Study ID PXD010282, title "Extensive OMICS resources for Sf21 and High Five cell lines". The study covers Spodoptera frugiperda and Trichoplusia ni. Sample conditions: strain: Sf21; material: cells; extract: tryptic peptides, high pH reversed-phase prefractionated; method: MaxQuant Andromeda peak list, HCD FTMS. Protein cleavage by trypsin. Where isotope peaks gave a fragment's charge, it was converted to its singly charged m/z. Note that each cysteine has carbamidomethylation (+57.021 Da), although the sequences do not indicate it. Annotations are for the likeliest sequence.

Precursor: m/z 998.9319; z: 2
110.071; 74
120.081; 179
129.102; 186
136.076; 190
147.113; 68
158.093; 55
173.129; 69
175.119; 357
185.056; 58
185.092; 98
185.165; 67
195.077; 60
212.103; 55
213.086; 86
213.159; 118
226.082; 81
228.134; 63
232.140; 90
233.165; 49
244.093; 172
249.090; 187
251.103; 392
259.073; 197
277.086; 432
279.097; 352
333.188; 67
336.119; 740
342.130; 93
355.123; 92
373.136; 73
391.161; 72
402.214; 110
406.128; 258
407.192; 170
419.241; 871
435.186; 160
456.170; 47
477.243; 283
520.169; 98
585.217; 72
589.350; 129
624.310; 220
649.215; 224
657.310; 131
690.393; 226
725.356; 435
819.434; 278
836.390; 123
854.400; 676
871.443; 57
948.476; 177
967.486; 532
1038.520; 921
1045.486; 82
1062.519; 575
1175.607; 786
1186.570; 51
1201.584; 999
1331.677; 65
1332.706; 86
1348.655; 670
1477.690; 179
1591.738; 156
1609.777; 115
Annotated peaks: 175.12 y1 +R | 232.14 y2 +G | 333.19 y3 +T | 477.24 y5 +GS | 624.31 y6 +F | 725.36 y7 +T | 854.40 y8 +E | 967.49 y9 +I | 1038.52 y10 +A | 1201.58 y11 +Y | 1348.66 y12 +F | 1477.69 y13 +E | 1591.74 y14 +N | 277.09 b2 +M[Oxidation]E | 406.13 b3 +E | 520.17 b4 +N | 649.22 b5 +E | 158.09 y1-NH3 | 402.21 y4-H2O | 836.39 y8-H2O | 213.09 b2-CH4SO | 259.07 b2-H2O | 342.13 b3-CH4SO | 456.17 b4-CH4SO | 585.22 b5-CH4SO | 249.09 a2 | 226.08 int(EN-H2O) | 244.09 int(EN) | 355.12 int(EEN-H2O) | 373.14 int(EEN) | 391.16 int(NEF) | 435.19 int(ETFG) | 120.08 immonium F | 136.08 immonium Y
What it could be:
1) M[Oxidation]EENEFYAIETFGSTGR: confident
PTMs: oxidation on M1
Chemical formula: C86H125N21O32S
Error: -1.4 ppm
Matched intensity: 58%
Bond coverage: 14 of 16
Order not fixed by the main ion series: M1-E2, G13-S14